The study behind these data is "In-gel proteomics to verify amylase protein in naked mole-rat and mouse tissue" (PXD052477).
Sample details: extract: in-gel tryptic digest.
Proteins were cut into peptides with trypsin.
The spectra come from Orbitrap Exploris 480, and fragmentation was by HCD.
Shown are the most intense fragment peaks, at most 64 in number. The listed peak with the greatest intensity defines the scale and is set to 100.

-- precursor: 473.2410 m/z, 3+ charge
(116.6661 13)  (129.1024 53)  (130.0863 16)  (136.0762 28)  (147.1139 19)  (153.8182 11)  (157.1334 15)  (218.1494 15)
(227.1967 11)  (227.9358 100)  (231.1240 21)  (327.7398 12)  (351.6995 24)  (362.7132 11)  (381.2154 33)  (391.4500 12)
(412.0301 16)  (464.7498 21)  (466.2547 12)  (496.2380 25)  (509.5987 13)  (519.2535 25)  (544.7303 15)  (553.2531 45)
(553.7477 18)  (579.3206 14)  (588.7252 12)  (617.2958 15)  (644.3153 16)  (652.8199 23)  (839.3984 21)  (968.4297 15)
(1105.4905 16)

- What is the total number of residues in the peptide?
  12 residues long.

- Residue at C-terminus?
  K, that is, lysine.

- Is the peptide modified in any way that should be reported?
  No.

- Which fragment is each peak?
  * 147.1139 = y1
* 218.1494 = y2
* 381.2154 = y3
* 496.2380 = y4
* 839.3984 = y7
* 968.4297 = y8
* 1105.4905 = y9
* 553.2531 = y9++
* 617.2958 = y10++
* 652.8199 = y11++
* 579.3206 = b5
* 519.2535 = b9++
* 129.1024 = y1-H2O
* 130.0863 = y1-NH3
* 544.7303 = y9-NH3++
* 157.1334 = a2
* 136.0762 = imm(Y)

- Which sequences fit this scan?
  LAKHESQQDYAK [99%]